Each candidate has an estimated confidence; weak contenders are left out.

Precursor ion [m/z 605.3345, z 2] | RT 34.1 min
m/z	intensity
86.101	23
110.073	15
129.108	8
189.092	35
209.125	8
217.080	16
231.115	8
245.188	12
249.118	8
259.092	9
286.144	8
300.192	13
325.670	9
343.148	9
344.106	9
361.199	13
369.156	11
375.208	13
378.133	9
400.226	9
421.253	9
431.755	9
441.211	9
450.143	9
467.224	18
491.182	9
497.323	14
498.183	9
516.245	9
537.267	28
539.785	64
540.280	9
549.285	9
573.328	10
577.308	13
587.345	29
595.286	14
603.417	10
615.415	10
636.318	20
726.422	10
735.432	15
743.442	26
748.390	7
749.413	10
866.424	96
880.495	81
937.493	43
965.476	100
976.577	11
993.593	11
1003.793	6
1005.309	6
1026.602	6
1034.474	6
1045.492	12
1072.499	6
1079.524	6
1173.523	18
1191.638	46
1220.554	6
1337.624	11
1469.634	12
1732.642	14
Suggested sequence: SELHQRDVLL (99%)
Formula: C52H88N16O17; Calculated monoisotopic mass: 1208.6513 Da; Bonds covered: 7 of 9; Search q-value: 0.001; From protein: Tubulin-specific chaperone C (TBCC, Q15814); Protein positions: 199-208; Taxon: Homo sapiens; Residues whose order the peaks leave open: S1-E2, R6-D7
Interpreted peaks: 245.19 [y2] | 743.44 [y6] | 880.50 [y7] | 993.59 [y8] | 217.08 [b2] | 467.22 [b4] | 595.29 [b5] | 866.42 [b7] | 965.48 [b8] | 539.79 [b9^2] | 726.42 [y6-NH3] | 431.76 [y7-H2O^2] | 110.07 [H immonium]

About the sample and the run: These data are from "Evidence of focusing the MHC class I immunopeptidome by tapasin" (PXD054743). The sample under study is from Homo sapiens. No protease digestion was performed before the peptides were measured. Measured on TripleTOF 5600.